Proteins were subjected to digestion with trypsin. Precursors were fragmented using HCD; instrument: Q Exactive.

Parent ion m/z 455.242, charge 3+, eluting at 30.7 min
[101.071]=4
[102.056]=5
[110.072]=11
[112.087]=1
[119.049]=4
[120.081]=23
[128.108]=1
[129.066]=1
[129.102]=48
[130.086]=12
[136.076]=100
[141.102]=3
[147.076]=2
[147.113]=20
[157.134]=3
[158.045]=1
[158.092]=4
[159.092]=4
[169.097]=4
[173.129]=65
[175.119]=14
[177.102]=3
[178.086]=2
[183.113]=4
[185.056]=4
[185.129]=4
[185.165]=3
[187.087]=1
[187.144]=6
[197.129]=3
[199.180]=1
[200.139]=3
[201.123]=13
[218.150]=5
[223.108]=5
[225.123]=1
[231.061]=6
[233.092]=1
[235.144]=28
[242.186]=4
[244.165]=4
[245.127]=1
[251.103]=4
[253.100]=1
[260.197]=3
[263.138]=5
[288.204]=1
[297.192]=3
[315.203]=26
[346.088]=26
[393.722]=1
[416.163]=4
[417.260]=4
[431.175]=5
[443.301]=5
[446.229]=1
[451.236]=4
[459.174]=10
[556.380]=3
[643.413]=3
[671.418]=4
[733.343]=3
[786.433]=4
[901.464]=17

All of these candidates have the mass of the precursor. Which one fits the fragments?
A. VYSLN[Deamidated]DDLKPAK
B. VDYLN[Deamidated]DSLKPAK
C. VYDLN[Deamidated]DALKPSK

A (VYSLN[Deamidated]DDLKPAK). Counting the matched b and y ions gives 11 for A, 6 for B and 3 for C.

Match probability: 0.99
Annotation: 129.102 = y1-H2O | 130.086 = y1-NH3 | 136.076 = imm Y | 141.102 = PA-CO internal | 147.113 = y1 | 169.097 = PA internal | 200.139 = y2-H2O | 201.123 = y2-NH3 | 218.150 = y2 | 223.108 = YS-CO internal | 231.061 = N[Deamidated]D internal | 233.092 = YS-H2O internal | 235.144 = a2 | 242.186 = LK internal | 245.127 = b2-H2O | 251.103 = YS internal | 263.138 = b2 | 297.192 = y3-H2O | 315.203 = y3 | 346.088 = N[Deamidated]DD internal | 393.722 = y7^2+ | 431.175 = SLN[Deamidated]D internal | 443.301 = y4 | 451.236 = y8^2+ | 459.174 = LN[Deamidated]DD internal | 556.380 = y5 | 671.418 = y6 | 786.433 = y7 | 901.464 = y8